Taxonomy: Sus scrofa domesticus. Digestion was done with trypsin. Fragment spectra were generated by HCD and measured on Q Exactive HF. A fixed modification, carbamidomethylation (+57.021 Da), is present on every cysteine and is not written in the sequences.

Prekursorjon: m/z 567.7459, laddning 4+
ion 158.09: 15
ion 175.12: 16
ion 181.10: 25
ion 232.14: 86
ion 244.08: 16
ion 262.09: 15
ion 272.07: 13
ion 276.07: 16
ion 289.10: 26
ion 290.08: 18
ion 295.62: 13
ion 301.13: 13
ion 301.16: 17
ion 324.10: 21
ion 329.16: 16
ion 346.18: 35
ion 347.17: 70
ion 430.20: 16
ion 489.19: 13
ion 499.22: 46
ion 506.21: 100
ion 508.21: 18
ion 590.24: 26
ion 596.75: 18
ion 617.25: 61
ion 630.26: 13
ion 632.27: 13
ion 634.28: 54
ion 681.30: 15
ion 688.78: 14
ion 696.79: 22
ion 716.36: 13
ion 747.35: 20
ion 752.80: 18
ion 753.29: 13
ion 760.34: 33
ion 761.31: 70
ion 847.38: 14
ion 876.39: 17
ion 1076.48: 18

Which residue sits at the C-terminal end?
That is arginine (R).

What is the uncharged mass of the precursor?
First m/z − 1.00728, then × 4: 2266.954 Da.

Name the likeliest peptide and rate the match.
CGACDKTVYHAEEIQCNGR
Certainty: 99%

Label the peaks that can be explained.
- 158.09: y1-NH3
- 175.12: y1
- 232.14: y2
- 276.07: int. CD
- 289.10: b3
- 301.13: int. YH
- 329.16: y3-NH3
- 346.18: y3
- 489.19: y4-NH3
- 506.21: y4
- 596.75: b10(2+)
- 617.25: y5-NH3
- 632.27: b11(2+)
- 634.28: y5
- 696.79: b12(2+)
- 747.35: y6
- 752.80: b13-NH3(2+)
- 761.31: b13(2+)
- 876.39: y7
- 1076.48: y9

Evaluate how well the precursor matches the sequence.
The theoretical value, m/z 567.7452, yields a relative error of +1.2 ppm.